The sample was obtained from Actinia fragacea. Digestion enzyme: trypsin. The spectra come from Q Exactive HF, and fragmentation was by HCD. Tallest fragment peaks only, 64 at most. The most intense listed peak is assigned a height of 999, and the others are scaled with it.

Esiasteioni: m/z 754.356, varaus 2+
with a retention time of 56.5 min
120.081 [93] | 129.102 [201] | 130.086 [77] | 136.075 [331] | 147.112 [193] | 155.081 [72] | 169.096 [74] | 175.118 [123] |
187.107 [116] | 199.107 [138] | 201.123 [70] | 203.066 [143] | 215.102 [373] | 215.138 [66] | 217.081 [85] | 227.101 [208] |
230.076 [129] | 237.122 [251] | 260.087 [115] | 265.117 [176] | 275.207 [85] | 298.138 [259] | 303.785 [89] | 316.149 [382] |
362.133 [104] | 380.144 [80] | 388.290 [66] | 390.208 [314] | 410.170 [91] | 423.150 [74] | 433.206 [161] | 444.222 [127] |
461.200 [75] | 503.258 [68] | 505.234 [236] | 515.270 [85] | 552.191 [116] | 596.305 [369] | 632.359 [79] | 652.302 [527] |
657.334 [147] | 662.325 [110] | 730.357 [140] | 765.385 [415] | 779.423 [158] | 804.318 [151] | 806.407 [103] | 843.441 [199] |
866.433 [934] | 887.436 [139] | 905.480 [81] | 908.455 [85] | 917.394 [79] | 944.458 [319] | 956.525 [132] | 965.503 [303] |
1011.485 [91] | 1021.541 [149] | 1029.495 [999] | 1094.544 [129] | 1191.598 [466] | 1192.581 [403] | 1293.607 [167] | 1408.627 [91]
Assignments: imm F (120.081), imm Y (136.075), y1 (175.118), a2 (187.107), b2 (215.102), int TL (215.138), int DT (217.081), int TY-CO (237.122), int TY (265.117), b3-H2O (298.138), b3 (316.149), int DTY-H2O (362.133), int DTY (380.144), y3 (390.208), b4-H2O (461.200), y4 (505.234), y5 (652.302), y6 (765.385), y7 (866.433), y8-H2O (1011.485), y8 (1029.495), y10 (1293.607), y11 (1408.627)
Match: VDTYYTLFDTNR
Chance of being right: 99%
Theoretical neutral mass: 1506.6991 Da; Intensity explained: 51%; Bonds covered: 10 of 11; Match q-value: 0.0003; Protein match: Nuclear transport factor 2 (LOC116304746, A0A6P8IWP2); Precursor neutral mass: 1506.697 Da